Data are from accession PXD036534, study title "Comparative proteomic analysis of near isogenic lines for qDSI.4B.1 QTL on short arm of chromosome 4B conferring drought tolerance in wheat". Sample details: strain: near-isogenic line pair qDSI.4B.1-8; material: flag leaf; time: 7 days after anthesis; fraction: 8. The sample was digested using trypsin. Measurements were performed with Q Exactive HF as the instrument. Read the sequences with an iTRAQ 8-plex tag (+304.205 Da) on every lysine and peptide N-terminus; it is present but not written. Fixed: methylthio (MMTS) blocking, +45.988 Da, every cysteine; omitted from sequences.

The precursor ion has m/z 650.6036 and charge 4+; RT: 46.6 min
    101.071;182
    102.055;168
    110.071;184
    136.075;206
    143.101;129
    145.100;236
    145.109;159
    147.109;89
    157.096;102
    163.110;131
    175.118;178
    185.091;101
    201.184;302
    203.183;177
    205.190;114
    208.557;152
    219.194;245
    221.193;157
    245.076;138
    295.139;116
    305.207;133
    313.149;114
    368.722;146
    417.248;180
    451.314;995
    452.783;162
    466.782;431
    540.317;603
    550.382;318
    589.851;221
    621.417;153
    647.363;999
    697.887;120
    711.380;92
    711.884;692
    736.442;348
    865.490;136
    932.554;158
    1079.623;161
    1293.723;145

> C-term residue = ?
The residue is lysine (K).

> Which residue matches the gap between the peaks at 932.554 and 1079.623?
The residue matching the gap of 147.069 is phenylalanine (F), residue mass 147.068.

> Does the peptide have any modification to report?
Modifications to report: none.

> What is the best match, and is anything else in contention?
RFQPVFVDEPSQEDAVK (prob. 0.99)

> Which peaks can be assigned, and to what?
647.363 → b8^2
451.314 → y1
711.884 → b9^2
540.317 → b6^2
466.782 → b5^2
736.442 → b3
550.382 → y2
589.851 → b7^2
101.071 → imm. Q
417.248 → b4^2
102.055 → imm. E
1079.623 → b6
932.554 → b5
621.417 → y3
368.722 → b3^2
1293.723 → b8
245.076 → int. DE
865.490 → y5
295.139 → int. PSQ-H2O
313.149 → int. PSQ
157.096 → int. PS-CO
185.091 → int. PS